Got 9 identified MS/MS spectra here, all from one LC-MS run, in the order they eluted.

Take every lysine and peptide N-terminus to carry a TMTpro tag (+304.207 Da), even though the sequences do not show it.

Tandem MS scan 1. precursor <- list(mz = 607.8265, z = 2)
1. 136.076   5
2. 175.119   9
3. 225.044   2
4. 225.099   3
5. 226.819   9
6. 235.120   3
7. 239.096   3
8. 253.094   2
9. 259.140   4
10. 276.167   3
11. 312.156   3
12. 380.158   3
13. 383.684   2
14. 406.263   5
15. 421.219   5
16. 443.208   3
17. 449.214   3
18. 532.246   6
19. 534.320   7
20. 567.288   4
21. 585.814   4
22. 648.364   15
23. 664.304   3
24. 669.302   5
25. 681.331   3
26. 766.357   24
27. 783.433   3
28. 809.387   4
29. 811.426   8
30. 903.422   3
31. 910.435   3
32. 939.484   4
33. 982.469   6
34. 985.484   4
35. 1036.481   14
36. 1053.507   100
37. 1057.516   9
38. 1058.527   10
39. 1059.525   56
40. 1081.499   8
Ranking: {"TQNYQTR": "99%"}
Elemental formula: C45[13C]7H84N14[15N]2O17 | Precursor error: +0.7 ppm | Matched intensity: 21% | Observed mass: 1213.638 Da
Peak identities: 136.076 immonium Y, 175.119 y1, 259.140 y2-NH3, 276.167 y2, 406.263 b1, 534.320 b2, 567.288 y4, 648.364 b3, 664.304 y5-NH3, 681.331 y5, 783.433 a4, 809.387 y6, 811.426 b4, 939.484 b5

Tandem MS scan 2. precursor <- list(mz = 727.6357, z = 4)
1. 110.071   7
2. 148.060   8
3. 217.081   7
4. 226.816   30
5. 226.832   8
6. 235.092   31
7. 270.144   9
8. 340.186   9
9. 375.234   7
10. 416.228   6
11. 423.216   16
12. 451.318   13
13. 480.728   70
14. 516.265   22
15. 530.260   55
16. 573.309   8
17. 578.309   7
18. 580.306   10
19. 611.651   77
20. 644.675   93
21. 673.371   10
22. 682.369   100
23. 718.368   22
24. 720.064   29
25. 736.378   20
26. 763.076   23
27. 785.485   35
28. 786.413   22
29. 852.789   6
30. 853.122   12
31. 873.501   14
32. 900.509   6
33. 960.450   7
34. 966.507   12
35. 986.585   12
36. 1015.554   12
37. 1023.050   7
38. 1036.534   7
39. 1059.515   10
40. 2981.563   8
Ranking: {"SGMHQDVPKEDVIIESVTVSE": "99%"}
Elemental formula: C113[13C]14H209N27[15N]4O43S | Precursor error: -1.9 ppm | Matched intensity: 71% | Observed mass: 2906.514 Da
Peak identities: 110.071 immonium H, 148.060 y1, 217.081 y2-H2O, 235.092 y2, 423.216 b5 2+, 480.728 b6 2+, 516.265 y5-H2O, 530.260 b7 2+, 573.309 b10 3+, 580.306 b3, 611.651 b11 3+, 644.675 b12 3+, 682.369 b13 3+, 720.064 b14 3+, 763.076 b15 3+, 873.501 int PKEDV, 960.450 b6, 966.507 b12 2+, 986.585 int PKEDVI, 1023.050 b13 2+, 1059.515 b7
Looks chimeric with: SADASLADMNDPSLITVR/3 at m/z 727.38, with 375.234 y3, 578.309 b3, 736.378 b5, 785.485 y7, 900.509 y8

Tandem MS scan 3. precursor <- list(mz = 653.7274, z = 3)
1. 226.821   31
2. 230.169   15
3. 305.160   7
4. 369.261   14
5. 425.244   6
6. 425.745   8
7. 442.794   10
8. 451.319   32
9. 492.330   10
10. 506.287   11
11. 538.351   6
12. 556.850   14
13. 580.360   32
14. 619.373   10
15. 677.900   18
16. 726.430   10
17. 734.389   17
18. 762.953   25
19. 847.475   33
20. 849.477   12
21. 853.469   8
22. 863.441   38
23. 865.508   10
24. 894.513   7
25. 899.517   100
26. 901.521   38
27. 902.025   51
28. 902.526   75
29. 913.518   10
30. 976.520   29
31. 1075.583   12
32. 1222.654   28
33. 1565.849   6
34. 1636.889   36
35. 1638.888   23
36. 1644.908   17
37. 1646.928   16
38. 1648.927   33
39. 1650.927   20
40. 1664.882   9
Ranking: {"KFVEGGQLGIFR": "99%"}
Elemental formula: C79[13C]14H149N19[15N]4O22 | Precursor error: +0.3 ppm | Matched intensity: 22% | Observed mass: 1958.160 Da
Peak identities: 305.160 y2-NH3, 369.261 b1 2+, 442.794 b2 2+, 492.330 b3 2+, 556.850 b4 2+, 677.900 b7 2+, 762.953 b9 2+, 847.475 y8, 976.520 y9, 1075.583 y10, 1222.654 y11

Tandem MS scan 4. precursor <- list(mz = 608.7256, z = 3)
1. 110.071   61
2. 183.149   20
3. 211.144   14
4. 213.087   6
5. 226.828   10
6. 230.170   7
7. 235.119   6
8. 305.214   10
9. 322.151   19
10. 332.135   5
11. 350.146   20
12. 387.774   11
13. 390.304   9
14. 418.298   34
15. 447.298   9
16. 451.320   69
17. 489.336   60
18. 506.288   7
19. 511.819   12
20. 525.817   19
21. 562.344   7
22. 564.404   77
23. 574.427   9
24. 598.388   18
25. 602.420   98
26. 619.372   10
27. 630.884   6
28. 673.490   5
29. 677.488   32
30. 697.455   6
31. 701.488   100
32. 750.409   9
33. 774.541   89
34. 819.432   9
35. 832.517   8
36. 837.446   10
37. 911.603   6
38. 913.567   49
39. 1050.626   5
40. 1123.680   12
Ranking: {"LAIVPDHPLLK": "99%"}
Elemental formula: C74[13C]14H148N16[15N]4O20 | Precursor error: +1.1 ppm | Matched intensity: 86% | Observed mass: 1823.155 Da
Peak identities: 110.071 immonium H, 183.149 int PL-CO, 211.144 int PL, 213.087 int PD, 235.119 int HP, 305.214 tag ion, 350.146 int PDH, 387.774 y4 2+, 390.304 a1, 418.298 b1, 451.320 y1, 489.336 b2, 525.817 b7 2+, 562.344 y7 2+, 564.404 y2, 574.427 a3, 602.420 b3, 630.884 b9 2+, 673.490 a4, 677.488 y3, 701.488 b4, 774.541 y4, 911.603 y5, 913.567 b6, 1050.626 b7, 1123.680 y7

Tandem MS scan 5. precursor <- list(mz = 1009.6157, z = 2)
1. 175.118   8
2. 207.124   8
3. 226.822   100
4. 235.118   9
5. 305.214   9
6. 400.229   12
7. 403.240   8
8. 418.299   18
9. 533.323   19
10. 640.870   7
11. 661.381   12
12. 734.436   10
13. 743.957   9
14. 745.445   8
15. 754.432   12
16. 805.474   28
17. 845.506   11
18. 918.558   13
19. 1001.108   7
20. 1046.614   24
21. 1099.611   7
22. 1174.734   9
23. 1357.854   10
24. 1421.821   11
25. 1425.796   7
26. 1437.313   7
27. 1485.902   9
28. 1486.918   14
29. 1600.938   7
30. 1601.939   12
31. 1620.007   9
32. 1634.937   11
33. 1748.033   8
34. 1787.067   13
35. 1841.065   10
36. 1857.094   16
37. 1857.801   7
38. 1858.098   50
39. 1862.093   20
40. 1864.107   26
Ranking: {"LDQLAEIVKPQR": "99%"}
Elemental formula: C78[13C]14H158N20[15N]4O25 | Precursor error: -0.6 ppm | Matched intensity: 22% | Observed mass: 2017.217 Da
Peak identities: 175.118 y1, 305.214 tag ion, 400.229 y3, 418.299 b1, 533.323 b2, 661.381 b3, 845.506 b5, 1001.108 precursor-NH3 2+, 1357.854 y9, 1485.902 y10, 1600.938 y11, 1601.939 y11 M+1

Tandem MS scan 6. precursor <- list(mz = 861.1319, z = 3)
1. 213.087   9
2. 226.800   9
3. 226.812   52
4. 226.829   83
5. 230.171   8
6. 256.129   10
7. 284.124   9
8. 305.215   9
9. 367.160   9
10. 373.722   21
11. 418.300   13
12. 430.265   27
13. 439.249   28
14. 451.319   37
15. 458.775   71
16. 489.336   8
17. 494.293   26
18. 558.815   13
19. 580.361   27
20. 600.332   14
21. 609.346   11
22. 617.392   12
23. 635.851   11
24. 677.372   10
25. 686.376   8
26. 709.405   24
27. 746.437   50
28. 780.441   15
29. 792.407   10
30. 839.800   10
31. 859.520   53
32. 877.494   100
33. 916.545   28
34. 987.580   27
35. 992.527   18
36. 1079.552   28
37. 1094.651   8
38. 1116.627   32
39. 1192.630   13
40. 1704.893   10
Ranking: {"LAQELGAETATLSDPAEEK": "99%"}
Elemental formula: C99[13C]14H187N23[15N]4O40 | Precursor error: -1.6 ppm | Matched intensity: 57% | Observed mass: 2580.374 Da
Peak identities: 213.087 int DP, 284.124 int DPA, 305.215 tag ion, 418.300 b1, 439.249 y5 2+, 451.319 y1, 489.336 b2, 580.361 y2, 617.392 b3, 709.405 y3, 746.437 b4, 780.441 y4, 859.520 b5, 877.494 y5, 916.545 b6, 987.580 b7, 992.527 y6, 1079.552 y7, 1116.627 b8, 1192.630 y8, 1704.893 b14

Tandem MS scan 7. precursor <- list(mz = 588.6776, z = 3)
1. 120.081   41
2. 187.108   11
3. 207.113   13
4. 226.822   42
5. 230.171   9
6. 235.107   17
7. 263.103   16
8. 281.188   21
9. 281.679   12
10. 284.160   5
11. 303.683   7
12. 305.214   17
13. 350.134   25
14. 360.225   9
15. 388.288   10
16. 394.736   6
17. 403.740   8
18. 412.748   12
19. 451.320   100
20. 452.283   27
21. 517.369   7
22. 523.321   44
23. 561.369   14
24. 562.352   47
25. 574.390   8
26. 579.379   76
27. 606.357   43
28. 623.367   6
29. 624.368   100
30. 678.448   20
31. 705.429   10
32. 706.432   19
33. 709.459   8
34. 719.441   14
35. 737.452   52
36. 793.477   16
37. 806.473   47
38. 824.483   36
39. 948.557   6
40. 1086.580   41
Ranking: {"FATLSFDVQK": "99%"}
Elemental formula: C70[13C]14H132N14[15N]4O22 | Precursor error: -0.3 ppm | Matched intensity: 81% | Observed mass: 1763.011 Da
Peak identities: 120.081 immonium F, 207.113 int SF-CO, 235.107 int SF, 263.103 int FD, 281.679 y2-NH3 2+, 305.214 tag ion, 350.134 int SFD, 451.320 y1, 452.283 b1, 523.321 b2, 561.369 y2-H2O, 562.352 y2-NH3, 579.379 y2, 606.357 b3-H2O, 624.368 b3, 678.448 y3, 709.459 a4, 719.441 b4-H2O, 737.452 b4, 793.477 y4, 806.473 b5-H2O, 824.483 b5, 1086.580 b7

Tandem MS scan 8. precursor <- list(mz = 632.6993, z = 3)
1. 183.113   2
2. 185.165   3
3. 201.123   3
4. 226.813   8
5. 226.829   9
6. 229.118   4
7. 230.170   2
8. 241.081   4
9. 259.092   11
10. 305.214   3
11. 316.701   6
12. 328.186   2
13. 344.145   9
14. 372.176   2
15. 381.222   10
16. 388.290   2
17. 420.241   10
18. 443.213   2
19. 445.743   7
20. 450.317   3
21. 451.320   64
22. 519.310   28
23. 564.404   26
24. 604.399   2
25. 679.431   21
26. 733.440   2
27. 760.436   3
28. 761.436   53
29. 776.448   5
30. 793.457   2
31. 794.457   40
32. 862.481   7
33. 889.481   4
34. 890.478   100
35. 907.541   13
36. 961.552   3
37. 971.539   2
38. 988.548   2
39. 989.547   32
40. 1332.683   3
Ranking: {"DVLEEVIDDLK": "99%"}
Elemental formula: C72[13C]14H144N14[15N]4O28 | Precursor error: +0.6 ppm | Matched intensity: 88% | Observed mass: 1895.076 Da
Peak identities: 201.123 int EV-CO, 229.118 int EV, 241.081 int EE-H2O, 259.092 int EE, 305.214 tag ion, 328.186 int VID, 344.145 int IDD, 372.176 int LEE, 420.241 b1, 443.213 int VIDD, 451.320 y1, 519.310 b2, 564.404 y2, 604.399 a3, 679.431 y3, 733.440 a4, 761.436 b4, 776.448 y4-H2O, 794.457 y4, 862.481 a5, 890.478 b5, 907.541 y5, 961.552 a6, 971.539 b6-H2O, 989.547 b6, 1332.683 b9

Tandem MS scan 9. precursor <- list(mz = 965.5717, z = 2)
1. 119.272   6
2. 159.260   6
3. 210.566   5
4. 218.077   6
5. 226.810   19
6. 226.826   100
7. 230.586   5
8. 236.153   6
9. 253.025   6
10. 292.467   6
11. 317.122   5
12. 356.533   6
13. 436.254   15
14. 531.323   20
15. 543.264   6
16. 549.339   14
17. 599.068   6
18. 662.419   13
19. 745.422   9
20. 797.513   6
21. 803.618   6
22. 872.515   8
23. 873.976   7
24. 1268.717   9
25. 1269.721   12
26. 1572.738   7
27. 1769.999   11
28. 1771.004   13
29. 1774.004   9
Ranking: {"MIIPALDLIDGTVVR": "90%"}
Elemental formula: C81[13C]7H153N19[15N]2O24S | Precursor error: -0.3 ppm | Matched intensity: 26% | Observed mass: 1929.129 Da
Peak identities: 436.254 b1, 531.323 y5, 549.339 b2, 662.419 b3, 872.515 y8, 1268.717 y12, 1269.721 y12 M+1

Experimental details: Proteolysis: trypsin. Data were collected on Orbitrap Fusion Lumos.